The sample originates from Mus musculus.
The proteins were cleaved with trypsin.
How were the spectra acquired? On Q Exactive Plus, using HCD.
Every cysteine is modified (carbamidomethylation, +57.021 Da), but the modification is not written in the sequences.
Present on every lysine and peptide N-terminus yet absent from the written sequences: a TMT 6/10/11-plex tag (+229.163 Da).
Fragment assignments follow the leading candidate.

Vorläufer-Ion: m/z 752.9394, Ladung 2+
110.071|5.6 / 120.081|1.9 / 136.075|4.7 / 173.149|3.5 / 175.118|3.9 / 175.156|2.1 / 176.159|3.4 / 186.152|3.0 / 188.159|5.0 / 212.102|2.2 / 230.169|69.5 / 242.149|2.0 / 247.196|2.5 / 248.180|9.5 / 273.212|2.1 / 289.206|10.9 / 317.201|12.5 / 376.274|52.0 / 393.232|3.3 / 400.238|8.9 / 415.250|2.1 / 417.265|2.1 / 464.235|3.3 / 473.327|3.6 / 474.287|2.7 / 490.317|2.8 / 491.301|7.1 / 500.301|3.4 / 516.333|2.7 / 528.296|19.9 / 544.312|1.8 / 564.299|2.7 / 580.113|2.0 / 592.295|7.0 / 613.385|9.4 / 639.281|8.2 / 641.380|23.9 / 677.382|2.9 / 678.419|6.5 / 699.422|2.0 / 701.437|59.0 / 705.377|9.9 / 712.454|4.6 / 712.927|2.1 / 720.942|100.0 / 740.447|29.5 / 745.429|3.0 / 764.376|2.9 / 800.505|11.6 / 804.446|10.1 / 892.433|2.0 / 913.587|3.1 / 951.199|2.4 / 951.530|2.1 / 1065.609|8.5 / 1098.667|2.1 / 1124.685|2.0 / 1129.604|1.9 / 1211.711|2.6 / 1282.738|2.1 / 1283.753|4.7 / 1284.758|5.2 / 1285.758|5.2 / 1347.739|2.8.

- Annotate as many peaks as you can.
  230.169 [intact tag] | 289.206 [a1+] | 317.201 [b1+] | 376.274 [y1+] | 400.238 [b2-CH4SO+] | 464.235 [b2+] | 491.301 [y2+] | 528.296 [b3-CH4SO+] | 564.299 [a3+] | 592.295 [b3+] | 641.380 [b4-CH4SO+] | 677.382 [a4+] | 701.437 [y4+] | 705.377 [b4+] | 720.942 [parent-CH4SO++] | 740.447 [b5-CH4SO+] | 800.505 [y5+] | 804.446 [b5+] | 913.587 [y6+] | 1065.609 [b8-CH4SO+] | 1124.685 [y8-CH4SO+] | 1129.604 [b8+]

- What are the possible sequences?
  SM[+15.9949]QIVPLDK [99%]

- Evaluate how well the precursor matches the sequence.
  Error -6.2 ppm vs. calculated m/z 752.9441.